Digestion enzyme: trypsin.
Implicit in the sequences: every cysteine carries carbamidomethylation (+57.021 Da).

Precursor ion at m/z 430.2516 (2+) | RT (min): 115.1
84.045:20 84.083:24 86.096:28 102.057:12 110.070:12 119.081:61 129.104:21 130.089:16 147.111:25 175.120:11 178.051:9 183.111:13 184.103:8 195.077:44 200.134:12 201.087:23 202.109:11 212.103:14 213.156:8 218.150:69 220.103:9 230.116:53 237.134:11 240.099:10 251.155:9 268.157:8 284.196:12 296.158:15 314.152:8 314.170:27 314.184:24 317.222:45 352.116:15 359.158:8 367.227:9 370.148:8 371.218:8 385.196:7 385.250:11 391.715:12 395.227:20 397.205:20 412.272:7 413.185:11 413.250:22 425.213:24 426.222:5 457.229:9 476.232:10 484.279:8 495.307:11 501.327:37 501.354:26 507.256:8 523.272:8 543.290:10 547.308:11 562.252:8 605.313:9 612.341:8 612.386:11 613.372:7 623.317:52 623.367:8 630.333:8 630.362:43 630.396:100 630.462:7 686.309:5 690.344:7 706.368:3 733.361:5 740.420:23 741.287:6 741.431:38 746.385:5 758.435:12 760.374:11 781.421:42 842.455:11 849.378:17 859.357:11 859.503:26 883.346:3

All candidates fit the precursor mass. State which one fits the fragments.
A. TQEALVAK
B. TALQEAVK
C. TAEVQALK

Candidate A, TQEALVAK. The b and y ions that match come to 9 for A, 4 for B and 2 for C.

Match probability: 0.99
Ions assigned: 84.045: Imm-E-H2O, 84.083: Imm-K-NH3, 86.096: Imm-L/I, 102.057: Imm-E, 129.104: y1-H2O, 130.089: y1-NH3, 147.111: y1, 212.103: b2-H2O, 218.150: y2, 230.116: b2, 284.196: internal-ALV, 296.158: internal-EAL-H2O, 314.170: internal-EAL, 317.222: y3, 359.158: b3, 371.218: y7-NH3 2+, 501.327: y5, 543.290: b5, 612.386: y6-H2O, 613.372: y6-NH3, 630.396: y6, 740.420: y7-H2O, 741.431: y7-NH3, 758.435: y7, 859.503: parent